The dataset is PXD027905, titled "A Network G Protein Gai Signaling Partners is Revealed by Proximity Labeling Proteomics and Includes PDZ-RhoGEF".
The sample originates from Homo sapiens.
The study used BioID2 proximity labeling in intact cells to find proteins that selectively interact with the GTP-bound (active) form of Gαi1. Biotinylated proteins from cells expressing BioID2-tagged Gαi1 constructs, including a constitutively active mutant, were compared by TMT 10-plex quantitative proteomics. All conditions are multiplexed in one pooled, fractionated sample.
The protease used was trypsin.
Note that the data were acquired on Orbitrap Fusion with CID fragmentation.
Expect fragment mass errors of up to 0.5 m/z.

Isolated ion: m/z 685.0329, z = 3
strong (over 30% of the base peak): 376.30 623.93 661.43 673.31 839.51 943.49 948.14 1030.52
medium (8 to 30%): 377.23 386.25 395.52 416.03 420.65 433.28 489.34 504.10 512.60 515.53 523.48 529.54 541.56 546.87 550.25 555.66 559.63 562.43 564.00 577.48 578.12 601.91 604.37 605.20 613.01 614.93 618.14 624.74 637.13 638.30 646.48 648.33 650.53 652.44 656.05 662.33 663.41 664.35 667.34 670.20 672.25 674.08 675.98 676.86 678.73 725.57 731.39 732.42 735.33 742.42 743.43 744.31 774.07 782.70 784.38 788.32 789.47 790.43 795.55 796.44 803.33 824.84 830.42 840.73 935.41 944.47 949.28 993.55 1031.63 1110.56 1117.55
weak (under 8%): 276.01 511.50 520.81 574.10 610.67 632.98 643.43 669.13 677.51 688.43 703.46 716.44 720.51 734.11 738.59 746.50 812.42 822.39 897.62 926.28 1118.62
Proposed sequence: (tmt)-VEADVSLSSM(ox)QGDLK(tmt) 0.99
Mods: a TMT 6/10/11-plex tag on the N-terminus, oxidation on M10 and a TMT 6/10/11-plex tag on K15 | Calculated mass: 2052.0815 Da | Precursor mass error: -2.2 ppm | Matched intensity: 40% | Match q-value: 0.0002 | Source protein: Protein AHNAK2 (AHNAK2, Q8IVF2) | Protein's organism: Homo sapiens | Precursor neutral mass: 2052.077 Da
Assignments: y1 at 376.30; b7 at 943.49; y4 at 661.43; b14 2+ at 839.51; b10-H2O 2+ at 623.93; b8 at 1030.52; b5 at 743.43; y5 at 789.47; b6 at 830.42; y3 at 604.37; y2 at 489.34; y1 isotope at 377.23; b7 isotope at 944.47; y4 isotope at 662.33; b12 2+ at 725.57; b8 isotope at 1031.63; y5 isotope at 790.43; b9 at 1117.55; y10 2+ at 656.05; y3 isotope at 605.20; y8 at 1110.56; b12-H2O 2+ at 716.44; b6-H2O at 812.42; b9 isotope at 1118.62; b10 2+ at 632.98; y4-H2O at 643.43